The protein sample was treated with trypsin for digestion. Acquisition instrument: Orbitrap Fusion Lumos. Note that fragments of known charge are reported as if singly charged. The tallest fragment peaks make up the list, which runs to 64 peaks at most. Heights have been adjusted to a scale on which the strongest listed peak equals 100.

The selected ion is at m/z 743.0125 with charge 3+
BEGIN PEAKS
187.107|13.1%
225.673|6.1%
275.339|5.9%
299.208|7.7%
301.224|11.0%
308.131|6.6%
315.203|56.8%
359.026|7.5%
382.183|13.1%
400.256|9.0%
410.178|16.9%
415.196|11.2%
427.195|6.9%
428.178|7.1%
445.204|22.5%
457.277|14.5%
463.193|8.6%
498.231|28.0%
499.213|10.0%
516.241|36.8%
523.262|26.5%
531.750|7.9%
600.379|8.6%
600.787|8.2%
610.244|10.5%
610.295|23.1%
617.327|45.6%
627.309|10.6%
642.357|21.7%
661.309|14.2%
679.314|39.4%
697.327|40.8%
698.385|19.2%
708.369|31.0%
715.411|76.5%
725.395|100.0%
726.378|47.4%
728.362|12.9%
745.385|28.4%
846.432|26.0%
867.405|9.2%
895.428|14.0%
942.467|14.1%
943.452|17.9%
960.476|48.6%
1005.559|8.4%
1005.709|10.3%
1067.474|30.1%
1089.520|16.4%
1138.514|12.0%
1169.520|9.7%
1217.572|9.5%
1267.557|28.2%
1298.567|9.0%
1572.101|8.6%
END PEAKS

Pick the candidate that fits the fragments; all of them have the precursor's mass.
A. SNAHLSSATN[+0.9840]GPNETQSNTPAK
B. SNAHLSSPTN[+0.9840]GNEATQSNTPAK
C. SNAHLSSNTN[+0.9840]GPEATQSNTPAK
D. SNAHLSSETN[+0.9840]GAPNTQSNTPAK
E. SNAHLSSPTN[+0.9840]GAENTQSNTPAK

E, which is SNAHLSSPTN[+0.9840]GAENTQSNTPAK.

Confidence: 98%
Identified fragments:
* 315.203 = y3
* 382.183 = a4
* 410.178 = b4
* 523.262 = b5
* 610.295 = b6
* 617.327 = y6
* 679.314 = b7-H2O
* 697.327 = b7
* 728.362 = y7-NH3
* 745.385 = y7
* 846.432 = y8
* 895.428 = b9
* 942.467 = y9-H2O
* 943.452 = y9-NH3
* 960.476 = y9
* 1067.474 = b11
* 1089.520 = y10
* 1138.514 = b12
* 1217.572 = y12
* 1267.557 = b13